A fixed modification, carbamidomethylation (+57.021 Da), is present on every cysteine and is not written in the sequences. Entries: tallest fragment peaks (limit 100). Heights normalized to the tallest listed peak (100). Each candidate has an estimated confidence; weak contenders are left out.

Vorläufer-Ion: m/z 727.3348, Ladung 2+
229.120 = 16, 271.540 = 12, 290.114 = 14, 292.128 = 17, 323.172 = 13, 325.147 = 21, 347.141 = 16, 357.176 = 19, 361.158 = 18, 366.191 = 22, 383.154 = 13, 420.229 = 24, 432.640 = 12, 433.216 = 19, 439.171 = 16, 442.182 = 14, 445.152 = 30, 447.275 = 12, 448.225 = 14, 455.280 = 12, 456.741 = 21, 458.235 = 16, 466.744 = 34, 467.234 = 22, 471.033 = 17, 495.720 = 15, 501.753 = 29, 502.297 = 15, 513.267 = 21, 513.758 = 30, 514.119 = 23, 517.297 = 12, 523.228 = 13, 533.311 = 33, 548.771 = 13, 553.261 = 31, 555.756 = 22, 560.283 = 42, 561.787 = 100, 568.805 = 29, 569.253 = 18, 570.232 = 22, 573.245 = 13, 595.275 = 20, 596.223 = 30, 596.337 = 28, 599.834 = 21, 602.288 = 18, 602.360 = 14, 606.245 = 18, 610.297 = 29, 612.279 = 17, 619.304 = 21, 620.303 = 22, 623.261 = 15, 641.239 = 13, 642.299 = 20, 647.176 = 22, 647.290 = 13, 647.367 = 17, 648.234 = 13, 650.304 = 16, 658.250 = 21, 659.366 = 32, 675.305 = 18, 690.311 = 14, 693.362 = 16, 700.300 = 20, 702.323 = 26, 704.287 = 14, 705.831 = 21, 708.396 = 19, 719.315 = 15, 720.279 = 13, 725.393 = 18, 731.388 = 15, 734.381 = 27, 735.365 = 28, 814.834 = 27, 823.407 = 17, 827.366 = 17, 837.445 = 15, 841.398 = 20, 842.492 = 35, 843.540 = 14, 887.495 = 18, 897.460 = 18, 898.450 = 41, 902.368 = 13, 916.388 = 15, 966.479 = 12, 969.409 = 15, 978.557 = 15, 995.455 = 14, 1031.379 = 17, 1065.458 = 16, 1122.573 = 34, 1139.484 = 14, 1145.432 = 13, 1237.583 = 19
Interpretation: DTDPQYSNLCLK, probability 99%
PTMs: only the fixed ones
Precursor mass error: -0.3 ppm
Share of listed intensity explained: 19%
Source protein: Glucanase (Cthe_0745, A3DDF1)
Labelled peaks: [(561.787, "y9 2+"), (1122.573, "y9"), (533.311, "y4"), (553.261, "y9-NH3 2+"), (610.297, "y10-H2O 2+"), (734.381, "y6"), (420.229, "y3"), (619.304, "y10 2+"), (513.267, "y8 2+"), (1237.583, "y10"), (897.460, "y7"), (647.367, "y5"), (720.279, "b6")]

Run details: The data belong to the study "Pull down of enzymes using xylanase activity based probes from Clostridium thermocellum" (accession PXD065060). The analysed material came from Acetivibrio thermocellus DSM 2360. Recorded for this sample: strain: DSM 2360; material: secretome; medium: MTC medium with cellobiose. Proteolysis: trypsin. Which instrument? timsTOF HT.